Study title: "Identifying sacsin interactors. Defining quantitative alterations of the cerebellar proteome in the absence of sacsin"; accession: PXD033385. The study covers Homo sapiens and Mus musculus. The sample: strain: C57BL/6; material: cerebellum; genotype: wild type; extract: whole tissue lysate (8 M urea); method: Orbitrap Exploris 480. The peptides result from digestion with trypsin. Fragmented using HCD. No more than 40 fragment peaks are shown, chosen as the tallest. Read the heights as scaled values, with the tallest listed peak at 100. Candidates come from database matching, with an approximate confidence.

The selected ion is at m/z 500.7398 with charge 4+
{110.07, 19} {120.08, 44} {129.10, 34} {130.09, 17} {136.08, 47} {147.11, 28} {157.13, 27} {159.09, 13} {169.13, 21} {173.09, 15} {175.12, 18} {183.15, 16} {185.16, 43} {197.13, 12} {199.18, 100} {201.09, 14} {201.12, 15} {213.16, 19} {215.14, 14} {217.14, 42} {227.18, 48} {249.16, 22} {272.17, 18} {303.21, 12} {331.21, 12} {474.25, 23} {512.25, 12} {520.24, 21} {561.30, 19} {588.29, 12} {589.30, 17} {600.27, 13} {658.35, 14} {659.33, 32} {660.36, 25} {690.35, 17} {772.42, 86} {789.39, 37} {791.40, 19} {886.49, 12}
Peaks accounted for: imm H = 110.07, a2+ = 157.13, imm W = 159.09, y1+ = 175.12, y3+ = 331.21, y13+++ = 520.24
Best match: ALQESSHREWGQEMVGR
ID confidence: tentative
Next best: none
Neutral mass: 1998.930 Da